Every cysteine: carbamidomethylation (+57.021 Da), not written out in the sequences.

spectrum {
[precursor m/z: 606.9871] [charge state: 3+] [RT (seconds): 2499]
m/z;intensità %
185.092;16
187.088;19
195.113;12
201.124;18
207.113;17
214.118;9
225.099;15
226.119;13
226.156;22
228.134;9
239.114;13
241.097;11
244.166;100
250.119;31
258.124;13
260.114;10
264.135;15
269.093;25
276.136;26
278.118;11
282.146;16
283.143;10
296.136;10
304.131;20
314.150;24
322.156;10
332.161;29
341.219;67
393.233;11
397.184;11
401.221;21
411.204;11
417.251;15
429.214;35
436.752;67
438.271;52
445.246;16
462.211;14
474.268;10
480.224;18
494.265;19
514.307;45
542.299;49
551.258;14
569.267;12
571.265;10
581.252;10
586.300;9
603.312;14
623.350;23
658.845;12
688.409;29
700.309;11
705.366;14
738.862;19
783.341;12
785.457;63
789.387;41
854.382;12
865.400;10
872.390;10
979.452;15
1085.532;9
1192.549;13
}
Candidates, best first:
  LKTCTLDDLREGIER [0.99]
Mods: only the fixed ones | Formula: C75H131N23O27S | Calculated monoisotopic mass: 1817.9305 Da | Explained intensity: 16% | Bonds covered: 8 of 14 | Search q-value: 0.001 | Protein match: Intermembrane lipid transfer protein VPS13C (VPS13C, Q709C8) | Precursor neutral mass: 1817.939 Da
Annotation: 417.251 -> y3; 474.268 -> y4; 603.312 -> y5; 436.752 -> y7^2; 494.265 -> y8^2; 658.845 -> y11^2; 738.862 -> y12^2; 789.387 -> y13^2; 1085.532 -> y9-17; 586.300 -> b5-18

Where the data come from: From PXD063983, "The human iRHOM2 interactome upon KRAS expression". The sample originates from Homo sapiens. Conditions of this sample: material: cells (anti-HA immunoprecipitate); genotype: HA-iRhom2 wild type; treatment: GFP control; medium: DMEM high glucose with 10% FBS; extract: anti-HA pull-down, on-bead tryptic digest. enzyme=trypsin. Instrument: Q Exactive, HCD.